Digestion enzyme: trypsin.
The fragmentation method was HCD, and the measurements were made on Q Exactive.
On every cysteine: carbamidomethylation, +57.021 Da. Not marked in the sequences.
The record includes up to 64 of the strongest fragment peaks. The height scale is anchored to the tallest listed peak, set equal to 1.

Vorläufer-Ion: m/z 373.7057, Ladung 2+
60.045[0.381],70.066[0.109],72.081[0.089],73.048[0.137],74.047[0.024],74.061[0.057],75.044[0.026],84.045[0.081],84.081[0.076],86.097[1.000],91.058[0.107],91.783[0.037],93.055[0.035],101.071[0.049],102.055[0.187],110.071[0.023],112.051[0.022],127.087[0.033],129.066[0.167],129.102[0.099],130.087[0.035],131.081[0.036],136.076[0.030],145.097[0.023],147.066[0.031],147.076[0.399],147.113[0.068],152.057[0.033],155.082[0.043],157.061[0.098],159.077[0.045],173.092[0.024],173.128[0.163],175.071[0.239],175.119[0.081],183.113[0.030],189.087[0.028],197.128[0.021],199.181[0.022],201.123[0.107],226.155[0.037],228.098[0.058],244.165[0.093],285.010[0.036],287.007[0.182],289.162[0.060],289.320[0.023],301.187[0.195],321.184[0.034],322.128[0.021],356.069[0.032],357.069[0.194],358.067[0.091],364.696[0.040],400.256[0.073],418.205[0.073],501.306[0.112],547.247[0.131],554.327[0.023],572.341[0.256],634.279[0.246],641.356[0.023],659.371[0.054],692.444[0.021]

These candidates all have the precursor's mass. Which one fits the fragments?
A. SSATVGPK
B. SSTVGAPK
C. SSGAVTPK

A fits best.

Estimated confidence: secure
Ions assigned: 60.045 is a1; 70.066 is imm P; 72.081 is imm V; 74.061 is imm T; 84.081 is imm K-NH3; 129.102 is y1-H2O; 130.087 is y1-NH3; 147.076 is a2; 147.113 is y1; 157.061 is b2-H2O; 175.071 is b2; 226.155 is y2-H2O; 228.098 is b3-H2O; 244.165 is y2; 301.187 is y3; 321.184 is y7-H2O 2+; 364.696 is precursor-H2O 2+; 400.256 is y4; 501.306 is y5; 554.327 is y6-H2O; 572.341 is y6; 641.356 is y7-H2O; 659.371 is y7